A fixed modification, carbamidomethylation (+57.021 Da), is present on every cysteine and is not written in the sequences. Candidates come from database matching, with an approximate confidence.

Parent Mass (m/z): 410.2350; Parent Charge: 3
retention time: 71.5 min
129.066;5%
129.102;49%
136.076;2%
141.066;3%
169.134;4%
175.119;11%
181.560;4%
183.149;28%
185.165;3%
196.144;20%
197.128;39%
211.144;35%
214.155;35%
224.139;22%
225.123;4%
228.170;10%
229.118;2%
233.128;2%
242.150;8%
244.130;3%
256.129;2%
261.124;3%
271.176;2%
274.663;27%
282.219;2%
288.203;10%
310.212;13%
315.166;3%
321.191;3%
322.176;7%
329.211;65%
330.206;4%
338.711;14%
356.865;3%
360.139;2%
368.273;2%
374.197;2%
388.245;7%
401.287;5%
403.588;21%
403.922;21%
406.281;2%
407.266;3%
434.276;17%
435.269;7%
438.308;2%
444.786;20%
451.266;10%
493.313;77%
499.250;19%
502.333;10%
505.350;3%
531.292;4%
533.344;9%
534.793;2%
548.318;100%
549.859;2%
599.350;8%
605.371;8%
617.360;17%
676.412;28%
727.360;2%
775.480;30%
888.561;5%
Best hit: KDPSAIDTLLR
Estimated probability: 90%
Modified residues: none | Precursor mass error: +0.7 ppm | Cleavages seen: 7 of 10 | Source protein: Interferon-induced protein with tetratricopeptide repeats 2 (Ifit2, Q64112) | Protein positions: 239-249 | Observed mass: 1227.683 Da
Assigned peaks:
175.119: y1
288.203: y2
401.287: y3
502.333: y4
617.360: y5
244.130: b2
499.250: b5
727.360: b7
271.176: y2-NH3
599.350: y5-H2O
Another precursor seems to contribute: QLPLVKPYLR [z=3] - b2 242.150, y3 451.266, y4 548.318, y5 676.412, y6 775.480, y7 888.561

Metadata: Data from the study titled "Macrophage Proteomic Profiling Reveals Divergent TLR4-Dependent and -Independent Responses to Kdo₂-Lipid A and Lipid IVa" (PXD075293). In terms of species, the sample is from Mus musculus. Recorded for this sample: strain: immortalized bone-marrow-derived macrophages (iBMDM); material: cells; genotype: wild type; treatment: Pam3CSK4 priming then transfected Kdo2-lipid A (double stimulation); time: 6 h priming then 24 h transfection. Proteins were proteolysed with trypsin. MS/MS on LTQ Orbitrap Elite, fragmentation by HCD.